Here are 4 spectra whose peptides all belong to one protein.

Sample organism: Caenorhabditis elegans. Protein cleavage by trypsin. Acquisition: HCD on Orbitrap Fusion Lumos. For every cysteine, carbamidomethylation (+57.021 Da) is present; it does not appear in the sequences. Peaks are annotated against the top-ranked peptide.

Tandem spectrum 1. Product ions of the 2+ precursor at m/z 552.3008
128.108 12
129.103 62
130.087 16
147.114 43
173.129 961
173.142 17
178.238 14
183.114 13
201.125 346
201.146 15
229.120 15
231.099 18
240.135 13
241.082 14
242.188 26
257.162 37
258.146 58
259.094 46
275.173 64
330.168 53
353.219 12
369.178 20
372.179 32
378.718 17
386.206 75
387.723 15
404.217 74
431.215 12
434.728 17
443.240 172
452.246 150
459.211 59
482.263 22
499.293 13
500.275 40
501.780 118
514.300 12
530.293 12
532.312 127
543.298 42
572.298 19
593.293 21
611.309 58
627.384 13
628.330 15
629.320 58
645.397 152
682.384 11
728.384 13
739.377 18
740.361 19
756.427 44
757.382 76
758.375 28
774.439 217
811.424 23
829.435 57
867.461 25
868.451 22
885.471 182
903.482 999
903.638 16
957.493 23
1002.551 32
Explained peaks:
147.114  y1 +K
275.173  y2 +Q
404.217  y3 +E
532.312  y4 +K
645.397  y5 +L
774.439  y6 +E
387.723  y6++
903.482  y7 +E
452.246  y7++
1002.551  y8 +V
501.780  y8++
201.125  b2 +TV
330.168  b3 +E
459.211  b4 +E
572.298  b5 +L
829.435  b7 +KE
957.493  b8 +Q
129.103  y1-H2O
130.087  y1-NH3
257.162  y2-H2O
258.146  y2-NH3
386.206  y3-H2O
514.300  y4-H2O
627.384  y5-H2O
756.427  y6-H2O
378.718  y6-H2O++
885.471  y7-H2O
443.240  y7-H2O++
183.114  b2-H2O
682.384  b6-H2O
811.424  b7-H2O
173.129  a2
431.215  a4
543.298  precursor-H2O++
229.120  internal-VE
231.099  internal-EE-CO
241.082  internal-EE-H2O
242.188  internal-LK
259.094  internal-EE
372.179  internal-EEL
499.293  internal-LKEQ
500.275  internal-EELK
Best hit: TVEELKEQK, very strong, 99%

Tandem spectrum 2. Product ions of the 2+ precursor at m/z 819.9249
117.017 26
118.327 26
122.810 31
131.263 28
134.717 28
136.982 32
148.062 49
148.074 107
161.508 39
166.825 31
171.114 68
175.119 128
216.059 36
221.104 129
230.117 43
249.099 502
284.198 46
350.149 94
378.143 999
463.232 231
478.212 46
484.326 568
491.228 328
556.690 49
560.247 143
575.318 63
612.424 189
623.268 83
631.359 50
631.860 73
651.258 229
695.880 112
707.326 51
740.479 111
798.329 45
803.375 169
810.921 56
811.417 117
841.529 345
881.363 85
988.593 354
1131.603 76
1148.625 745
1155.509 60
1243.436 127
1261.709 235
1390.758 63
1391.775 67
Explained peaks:
175.119  y1 +R
484.326  y4 +PVL
612.424  y5 +K
740.479  y6 +Q
841.529  y7 +T
988.593  y8 +F
1148.625  y9 +C
1261.709  y10 +I
631.359  y10++
1390.758  y11 +E
695.880  y11++
249.099  b2 +[Gln->pyro-Glu]-QH
378.143  b3 +E
491.228  b4 +I
651.258  b5 +C
798.329  b6 +F
1131.603  y9-NH3
881.363  b7-H2O
221.104  a2
350.149  a3
463.232  a4
810.921  precursor-H2O++
811.417  precursor-NH3++
631.860  y10++ isotope
Best hit: [Gln->pyro-Glu]-QHEICFTQKPVLR, very strong, 99%

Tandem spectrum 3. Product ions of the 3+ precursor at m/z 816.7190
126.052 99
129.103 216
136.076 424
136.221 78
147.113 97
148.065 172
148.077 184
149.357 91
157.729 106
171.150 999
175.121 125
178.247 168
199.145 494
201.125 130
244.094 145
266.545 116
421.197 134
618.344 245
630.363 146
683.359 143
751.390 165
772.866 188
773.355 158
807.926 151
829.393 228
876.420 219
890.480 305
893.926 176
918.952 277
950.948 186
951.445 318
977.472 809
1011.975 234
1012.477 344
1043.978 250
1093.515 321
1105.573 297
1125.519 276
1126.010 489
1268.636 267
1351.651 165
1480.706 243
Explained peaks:
175.121  y1 +R
618.344  y5
876.420  y7 +EE
977.472  y8 +T
1105.573  y9 +K
1268.636  y10 +Y
772.866  y12++ +EM[Oxidation]
829.393  y13++ +I
893.926  y14++ +E
950.948  y15++ +N
1043.978  y17++ +GE
1125.519  y18++ +Y
199.145  b2 +VV
918.952  y15-CH4SO++
1011.975  y17-CH4SO++
1093.515  y18-CH4SO++
773.355  b7-H2O
171.150  a2
244.094  internal-EN
136.076  immonium Y
951.445  y15++ isotope
1012.477  y17-CH4SO++ isotope
Best hit: VVYGENEIEM[Oxidation]YKTEEGLICR, very strong, 99%

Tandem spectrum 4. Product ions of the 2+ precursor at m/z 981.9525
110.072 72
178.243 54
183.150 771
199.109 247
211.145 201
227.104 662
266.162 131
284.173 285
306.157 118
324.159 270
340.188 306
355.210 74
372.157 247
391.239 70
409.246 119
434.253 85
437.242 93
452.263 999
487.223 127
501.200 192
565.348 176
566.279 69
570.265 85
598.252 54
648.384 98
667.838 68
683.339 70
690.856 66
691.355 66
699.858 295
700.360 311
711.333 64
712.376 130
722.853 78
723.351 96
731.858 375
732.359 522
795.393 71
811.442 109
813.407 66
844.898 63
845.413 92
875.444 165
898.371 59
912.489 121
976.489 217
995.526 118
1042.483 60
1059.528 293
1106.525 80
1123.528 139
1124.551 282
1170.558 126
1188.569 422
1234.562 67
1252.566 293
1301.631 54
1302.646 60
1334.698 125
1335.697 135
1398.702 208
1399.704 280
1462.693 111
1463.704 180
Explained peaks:
284.173  y2 +HK
355.210  y3 +A
452.263  y4 +P
565.348  y5 +L
712.376  y6 +M[Oxidation]
875.444  y7 +Y
976.489  y8 +T
1123.528  y9 +M[Oxidation]
1252.566  y10 +E
683.339  y11++ +I
1462.693  y12 +P
731.858  y12++
844.898  y14++ +PE
372.157  b3 +[Gln->pyro-Glu]-QYP
501.200  b4 +E
598.252  b5 +P
711.333  b6 +I
266.162  y2-H2O
434.253  y4-H2O
648.384  y6-CH4SO
811.442  y7-CH4SO
912.489  y8-CH4SO
1059.528  y9-CH4SO
1188.569  y10-CH4SO
1234.562  y10-H2O
1398.702  y12-CH4SO
699.858  y12-CH4SO++
722.853  y12-H2O++
723.351  y12-NH3++
306.157  internal-PAH
340.188  internal-EPI
437.242  internal-PEPI
487.223  internal-PIEM[Oxidation]
566.279  internal-PEPIE
110.072  immonium H
700.360  y12-CH4SO++ isotope
732.359  y12++ isotope
1399.704  y12-CH4SO isotope
1463.704  y12 isotope
Best hit: [Gln->pyro-Glu]-QYPEPIEM[Oxidation]TYM[Oxidation]LPAHK, very strong, 99%

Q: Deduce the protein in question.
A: Vitellogenin-6 (vit-6, P18948).